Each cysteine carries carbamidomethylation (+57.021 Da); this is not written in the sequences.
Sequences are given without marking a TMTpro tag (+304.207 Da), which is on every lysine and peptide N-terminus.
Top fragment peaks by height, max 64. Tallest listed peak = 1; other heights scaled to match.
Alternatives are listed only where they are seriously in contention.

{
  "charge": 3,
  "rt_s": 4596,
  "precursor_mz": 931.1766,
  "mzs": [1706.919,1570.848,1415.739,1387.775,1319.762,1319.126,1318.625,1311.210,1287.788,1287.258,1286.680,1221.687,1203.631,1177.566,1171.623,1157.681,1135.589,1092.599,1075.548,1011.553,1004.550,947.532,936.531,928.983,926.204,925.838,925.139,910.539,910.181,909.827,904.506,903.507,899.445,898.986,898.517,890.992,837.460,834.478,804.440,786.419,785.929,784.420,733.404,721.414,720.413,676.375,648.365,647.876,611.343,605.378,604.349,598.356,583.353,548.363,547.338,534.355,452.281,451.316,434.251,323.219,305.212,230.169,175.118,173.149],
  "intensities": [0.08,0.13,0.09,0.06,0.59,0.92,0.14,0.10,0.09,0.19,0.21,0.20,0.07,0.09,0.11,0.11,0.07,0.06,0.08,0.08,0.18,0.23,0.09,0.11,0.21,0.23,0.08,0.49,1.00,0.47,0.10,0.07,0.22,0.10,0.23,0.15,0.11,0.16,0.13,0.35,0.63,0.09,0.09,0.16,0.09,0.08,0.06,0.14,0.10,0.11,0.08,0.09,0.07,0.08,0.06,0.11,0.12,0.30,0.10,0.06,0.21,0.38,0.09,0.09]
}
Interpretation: EAVEKEFEPLLNWM(ox)K
Estimated confidence: confident, 99%
Modifications: oxidation on M14
Elemental formula: C110[13C]21H206N22[15N]6O35S
Share of listed intensity explained: 29%
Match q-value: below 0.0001
Order taken from the database: A2-V3, P9-L10
Assigned peaks:
cleaved tag 305.212
b1 434.251
y1 451.316
y2-CH4SO 534.355
b5²⁺ 583.353
y2 598.356
b3 604.349
y7²⁺ 611.343
b6²⁺ 647.876
b7²⁺ 721.414
b4 733.404
y3 784.420
b8²⁺ 785.929
y4-CH4SO 834.478
b10²⁺ 890.992
b11²⁺ 947.532
b12²⁺ 1004.550
y5 1011.553
y7 1221.687
b8 1570.848

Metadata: Organisms in this study: Homo sapiens and Bos taurus. Conditions of this sample: strain: Expi293; material: cell line tryptic peptides; treatment: Tris quench. Proteins were cut into peptides with trypsin. These are HCD spectra acquired on Orbitrap Ascend.